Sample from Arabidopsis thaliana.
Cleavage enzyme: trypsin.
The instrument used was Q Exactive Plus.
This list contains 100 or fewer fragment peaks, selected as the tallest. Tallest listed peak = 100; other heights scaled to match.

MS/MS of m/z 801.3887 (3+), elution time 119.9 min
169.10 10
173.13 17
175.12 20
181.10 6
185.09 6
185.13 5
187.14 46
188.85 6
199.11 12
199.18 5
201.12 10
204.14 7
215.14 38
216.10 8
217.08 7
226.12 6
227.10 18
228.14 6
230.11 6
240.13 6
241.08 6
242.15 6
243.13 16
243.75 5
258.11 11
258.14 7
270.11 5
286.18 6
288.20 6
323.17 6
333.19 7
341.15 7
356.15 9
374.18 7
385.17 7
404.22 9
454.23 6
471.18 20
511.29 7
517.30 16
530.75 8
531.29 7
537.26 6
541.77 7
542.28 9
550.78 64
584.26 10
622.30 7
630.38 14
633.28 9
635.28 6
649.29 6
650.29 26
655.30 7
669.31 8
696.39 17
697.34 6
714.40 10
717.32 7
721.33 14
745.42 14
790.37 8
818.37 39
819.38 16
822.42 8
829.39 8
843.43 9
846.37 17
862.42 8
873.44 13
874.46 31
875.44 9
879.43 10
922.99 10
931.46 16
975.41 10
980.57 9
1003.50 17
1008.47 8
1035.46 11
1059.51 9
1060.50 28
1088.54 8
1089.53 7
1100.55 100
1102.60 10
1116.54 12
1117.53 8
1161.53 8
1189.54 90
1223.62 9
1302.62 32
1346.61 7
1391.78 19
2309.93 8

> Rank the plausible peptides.
TLESSHYLEELPEEDILQEK, 99%

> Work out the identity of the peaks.
187.14 [a2] | 199.11 [internal-PE-28] | 215.14 [b2] | 217.08 [internal-ES] | 227.10 [internal-PE] | 230.11 [internal-QE-28] | 242.15 [internal-LQ] | 243.13 [internal-LE] | 258.11 [internal-QE] | 258.14 [y2-18] | 356.15 [internal-PEE] | 404.22 [y3] | 471.18 [internal-PEED] | 517.30 [y4] | 530.75 [b9^2] | 541.77 [y9-18^2] | 550.78 [y9^2] | 584.26 [internal-PEEDI] | 630.38 [y5] | 655.30 [b6] | 697.34 [internal-PEEDIL] | 745.42 [y6] | 790.37 [a7] | 818.37 [b7] | 829.39 [b14^2] | 874.46 [y7] | 931.46 [b8] | 1003.50 [y8] | 1060.50 [b9] | 1100.55 [y9] | 1189.54 [b10] | 1302.62 [b11]